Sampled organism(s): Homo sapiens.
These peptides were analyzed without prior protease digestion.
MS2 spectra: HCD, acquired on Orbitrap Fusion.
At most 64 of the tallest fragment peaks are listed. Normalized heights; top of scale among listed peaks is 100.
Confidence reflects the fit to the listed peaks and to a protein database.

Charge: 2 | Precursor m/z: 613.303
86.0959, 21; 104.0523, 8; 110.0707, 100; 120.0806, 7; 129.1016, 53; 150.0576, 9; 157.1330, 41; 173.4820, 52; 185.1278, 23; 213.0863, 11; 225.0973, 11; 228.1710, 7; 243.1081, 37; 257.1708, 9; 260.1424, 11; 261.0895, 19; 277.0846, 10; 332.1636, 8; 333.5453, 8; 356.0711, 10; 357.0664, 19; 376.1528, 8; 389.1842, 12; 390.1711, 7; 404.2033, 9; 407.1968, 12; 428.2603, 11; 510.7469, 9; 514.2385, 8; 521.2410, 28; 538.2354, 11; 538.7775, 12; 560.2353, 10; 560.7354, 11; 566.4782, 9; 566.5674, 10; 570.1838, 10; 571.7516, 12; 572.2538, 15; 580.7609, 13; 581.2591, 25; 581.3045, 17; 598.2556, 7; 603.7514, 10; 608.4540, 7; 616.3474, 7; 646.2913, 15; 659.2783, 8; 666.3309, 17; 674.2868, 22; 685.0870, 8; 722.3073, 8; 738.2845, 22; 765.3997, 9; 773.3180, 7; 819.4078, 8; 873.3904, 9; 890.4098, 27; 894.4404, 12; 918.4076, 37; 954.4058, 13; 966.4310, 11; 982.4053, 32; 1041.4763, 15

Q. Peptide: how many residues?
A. 10 residues long.

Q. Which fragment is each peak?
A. Imm-L/I 86.0959, Imm-M 104.0523, y1 150.0576, a2 157.1330, b2 185.1278, y2-H2O 261.0895, b3 332.1636, int(M(+15.99)EV) 376.1528, y3-H2O 389.1842, y3-NH3 390.1711, y3 407.1968, y8(2+) 521.2410, y4 538.2354, b9(2+) 538.7775, precursor-CH4SO(2+) 581.3045, y5 666.3309, y6 765.3997, b7 819.4078, y7 894.4404, y8 1041.4763

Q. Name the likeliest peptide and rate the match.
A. ALM(+15.99)EVKMKEM, probability 0.99

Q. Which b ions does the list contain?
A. b2, b3, b7 and b9.

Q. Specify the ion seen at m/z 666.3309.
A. The identity of the m/z 666.3309 peak is y5: the last 5 residues (KMKEM), charge 1+.